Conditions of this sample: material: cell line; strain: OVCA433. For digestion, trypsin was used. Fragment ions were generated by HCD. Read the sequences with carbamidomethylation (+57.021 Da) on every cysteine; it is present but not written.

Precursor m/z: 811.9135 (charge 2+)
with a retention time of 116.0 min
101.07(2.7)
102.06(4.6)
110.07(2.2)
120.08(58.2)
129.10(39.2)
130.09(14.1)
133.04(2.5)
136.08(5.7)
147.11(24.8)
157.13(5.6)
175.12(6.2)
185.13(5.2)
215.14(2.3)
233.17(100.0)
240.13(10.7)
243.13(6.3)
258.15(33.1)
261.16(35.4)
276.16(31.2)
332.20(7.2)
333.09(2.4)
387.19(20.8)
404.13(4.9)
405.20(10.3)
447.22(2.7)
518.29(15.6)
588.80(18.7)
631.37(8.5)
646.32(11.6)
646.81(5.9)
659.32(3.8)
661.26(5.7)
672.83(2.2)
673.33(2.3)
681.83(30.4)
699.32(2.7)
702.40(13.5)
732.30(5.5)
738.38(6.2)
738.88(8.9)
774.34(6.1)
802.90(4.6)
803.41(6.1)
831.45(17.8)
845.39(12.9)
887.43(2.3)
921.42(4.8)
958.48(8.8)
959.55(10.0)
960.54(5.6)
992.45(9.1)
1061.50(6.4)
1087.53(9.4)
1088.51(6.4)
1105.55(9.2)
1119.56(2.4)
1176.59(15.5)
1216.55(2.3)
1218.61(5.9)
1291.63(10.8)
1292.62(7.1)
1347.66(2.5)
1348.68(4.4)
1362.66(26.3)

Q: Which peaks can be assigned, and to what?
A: 102.06 [Imm-E], 120.08 [Imm-F], 129.10 [y1-H2O], 130.09 [y1-NH3], 133.04 [Imm-C(cam)], 147.11 [y1], 157.13 [IA-CO internal], 185.13 [IA internal], 215.14 [LE-CO internal], 233.17 [a2], 243.13 [LE internal], 258.15 [y2-H2O], 261.16 [b2], 276.16 [y2], 332.20 [b3], 333.09 [DGC internal], 387.19 [y3-H2O], 404.13 [ADGC internal], 405.20 [y3], 447.22 [b4], 518.29 [y4], 588.80 [y10 2+], 631.37 [y5], 646.32 [y11 2+], 672.83 [y12-H2O 2+], 673.33 [y12-NH3 2+], 681.83 [y12 2+], 702.40 [y6], 738.38 [y13 2+], 738.88 [y13 2+ isotope], 802.90 [precursor-H2O 2+], 803.41 [precursor-NH3 2+], 831.45 [y7], 921.42 [b8], 959.55 [y8], 992.45 [b9], 1087.53 [b10-H2O], 1088.51 [b10-NH3], 1105.55 [b10], 1119.56 [y9], 1176.59 [y10], 1291.63 [y11], 1347.66 [b12], 1362.66 [y12]

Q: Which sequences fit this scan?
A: FIADGCKEALLEEK, secure

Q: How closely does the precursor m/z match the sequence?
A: Error in ppm: +6.3 (calculated m/z 811.9084).

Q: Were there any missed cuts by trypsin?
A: Missed sites: 1, after K7.

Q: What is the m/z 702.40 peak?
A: At m/z 702.40 the ion is y6, which denotes the last 6 residues (ALLEEK), charge 1+.

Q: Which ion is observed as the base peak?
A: That's a2 at m/z 233.17, in other words the first 2 residues (FI), charge 1+, minus CO.